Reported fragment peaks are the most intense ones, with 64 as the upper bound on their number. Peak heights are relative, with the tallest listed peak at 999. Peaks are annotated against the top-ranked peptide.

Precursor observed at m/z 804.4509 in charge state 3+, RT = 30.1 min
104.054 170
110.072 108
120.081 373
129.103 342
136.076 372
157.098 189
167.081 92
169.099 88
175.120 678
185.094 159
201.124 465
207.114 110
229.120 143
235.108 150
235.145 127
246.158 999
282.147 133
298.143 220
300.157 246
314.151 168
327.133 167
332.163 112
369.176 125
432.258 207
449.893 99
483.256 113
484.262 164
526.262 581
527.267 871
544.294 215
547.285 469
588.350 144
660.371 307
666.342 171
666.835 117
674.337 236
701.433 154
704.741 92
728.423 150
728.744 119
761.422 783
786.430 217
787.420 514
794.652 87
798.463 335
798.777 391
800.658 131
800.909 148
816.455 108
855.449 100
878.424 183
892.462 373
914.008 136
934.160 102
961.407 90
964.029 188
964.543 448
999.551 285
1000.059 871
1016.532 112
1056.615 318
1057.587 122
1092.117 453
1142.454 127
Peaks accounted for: -
Proposed peptide: unidentified
Precursor neutral mass: 2410.331 Da

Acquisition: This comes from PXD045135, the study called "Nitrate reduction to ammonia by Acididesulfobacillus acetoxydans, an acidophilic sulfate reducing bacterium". Sample origin: Acididesulfobacillus acetoxydans. Sample details: strain: DSM 29876; material: cells; medium: anoxic basal medium with glycerol and yeast extract; time: mid-exponential phase; treatment: sulfate as electron acceptor (20 mM sulfate). Digest: trypsin. Acquisition details: instrument Orbitrap Exploris 480, fragmentation HCD.